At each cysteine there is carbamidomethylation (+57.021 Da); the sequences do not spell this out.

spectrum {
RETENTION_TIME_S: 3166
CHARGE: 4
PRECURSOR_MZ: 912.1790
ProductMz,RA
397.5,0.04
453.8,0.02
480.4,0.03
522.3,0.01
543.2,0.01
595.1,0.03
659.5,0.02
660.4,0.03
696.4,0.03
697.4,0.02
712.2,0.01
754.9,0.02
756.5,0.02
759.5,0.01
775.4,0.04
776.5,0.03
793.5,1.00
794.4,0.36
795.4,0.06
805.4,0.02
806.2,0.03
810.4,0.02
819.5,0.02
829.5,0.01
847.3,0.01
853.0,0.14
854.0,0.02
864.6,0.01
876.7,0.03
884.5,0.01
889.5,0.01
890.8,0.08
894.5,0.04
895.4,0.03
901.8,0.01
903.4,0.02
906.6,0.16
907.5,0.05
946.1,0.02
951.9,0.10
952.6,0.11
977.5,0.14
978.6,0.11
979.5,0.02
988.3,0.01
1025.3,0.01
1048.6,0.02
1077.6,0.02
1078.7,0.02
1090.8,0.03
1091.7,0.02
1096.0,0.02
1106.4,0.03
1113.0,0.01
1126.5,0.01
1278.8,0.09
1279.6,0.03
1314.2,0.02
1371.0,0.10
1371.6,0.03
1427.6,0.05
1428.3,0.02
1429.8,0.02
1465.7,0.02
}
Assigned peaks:
* 397.5 = y7²⁺
* 453.8 = y8²⁺
* 480.4 = y4
* 696.4 = y6
* 775.4 = y7-H2O
* 793.5 = y7
* 794.4 = y7 iso1
* 853.0 = b24³⁺
* 906.6 = y8
* 907.5 = y8 iso1
* 951.9 = b27³⁺
* 977.5 = y9
* 978.6 = y9 iso1
* 1278.8 = b24²⁺
* 1371.0 = b26²⁺
Top candidate: TCVEAM[Oxidation]GATQGHTQSLHTNSLDEAIALPTDFSAR - 90%
PTMs: oxidation on M6; Chemical formula: C151H241N45O56S2; Cleavages seen: 6 of 33; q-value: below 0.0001; Taxon: Cutibacterium granulosum

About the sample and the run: Sample origin: Cutibacterium granulosum DSM 20700. Protease used: trypsin. Note that the data were acquired on Orbitrap Fusion Lumos with CID fragmentation. The fragment scans are low resolution (about ±0.5 m/z).